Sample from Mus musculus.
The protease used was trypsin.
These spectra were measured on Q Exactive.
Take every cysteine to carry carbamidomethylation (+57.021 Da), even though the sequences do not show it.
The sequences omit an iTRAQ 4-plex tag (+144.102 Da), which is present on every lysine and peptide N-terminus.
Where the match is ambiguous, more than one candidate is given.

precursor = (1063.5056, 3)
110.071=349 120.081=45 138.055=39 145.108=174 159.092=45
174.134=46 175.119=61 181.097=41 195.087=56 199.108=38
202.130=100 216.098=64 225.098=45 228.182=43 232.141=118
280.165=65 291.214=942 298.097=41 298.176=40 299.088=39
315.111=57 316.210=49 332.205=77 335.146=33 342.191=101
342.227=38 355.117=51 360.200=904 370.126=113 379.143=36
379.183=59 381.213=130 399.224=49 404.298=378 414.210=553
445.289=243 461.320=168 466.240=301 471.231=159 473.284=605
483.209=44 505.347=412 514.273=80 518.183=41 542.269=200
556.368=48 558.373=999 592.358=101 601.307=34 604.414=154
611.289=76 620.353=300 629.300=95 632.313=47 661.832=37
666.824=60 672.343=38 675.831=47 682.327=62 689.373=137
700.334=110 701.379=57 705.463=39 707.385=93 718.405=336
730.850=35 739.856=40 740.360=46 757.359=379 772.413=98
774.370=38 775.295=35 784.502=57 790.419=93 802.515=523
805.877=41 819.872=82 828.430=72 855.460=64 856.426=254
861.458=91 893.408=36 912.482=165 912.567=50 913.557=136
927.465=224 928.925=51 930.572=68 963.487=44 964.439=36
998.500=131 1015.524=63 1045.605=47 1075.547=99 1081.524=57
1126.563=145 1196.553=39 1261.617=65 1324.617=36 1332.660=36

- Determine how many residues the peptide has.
  28 residues long.

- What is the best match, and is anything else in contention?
  GPN(deam)GASAGVAAQHSQCFAAWYGHCPGLK [0.98]

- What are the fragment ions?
  291.21 y_1; 404.30 y_2; 461.32 y_3; 558.37 y_4; 718.41 y_5; 855.46 y_6; 912.48 y_7; 1075.55 y_8; 1261.62 y_9; 1332.66 y_10; 202.13 b_1; 414.21 b_3; 471.23 b_4; 542.27 b_5; 629.30 b_6; 700.33 b_7; 757.36 b_8; 856.43 b_9; 927.47 b_10; 998.50 b_11; 1126.56 b_12; 632.31 b_13²⁺; 675.83 b_14²⁺; 739.86 b_15²⁺; 819.87 b_16²⁺; 893.41 b_17²⁺; 928.93 b_18²⁺; 964.44 b_19²⁺; 701.38 y_5-NH3; 611.29 b_6-H2O; 682.33 b_7-H2O; 730.85 b_15-H2O²⁺; 174.13 a_1; 514.27 a_5; 601.31 a_6; 672.34 a_7; 828.43 a_9; 195.09 internal GH; 216.10 internal SQ; 225.10 internal HS; 298.10 internal HC; 315.11 internal CPG; 355.12 internal GHC; 379.14 internal CFA; 518.18 internal YGHC; 110.07 imm. H; 120.08 imm. F; 159.09 imm. W; 145.11 intact tag; 740.36 b_15²⁺+i

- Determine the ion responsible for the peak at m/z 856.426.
  The m/z 856.426 peak is b_9, meaning the first 9 residues (GPNGASAGV), charge 1+.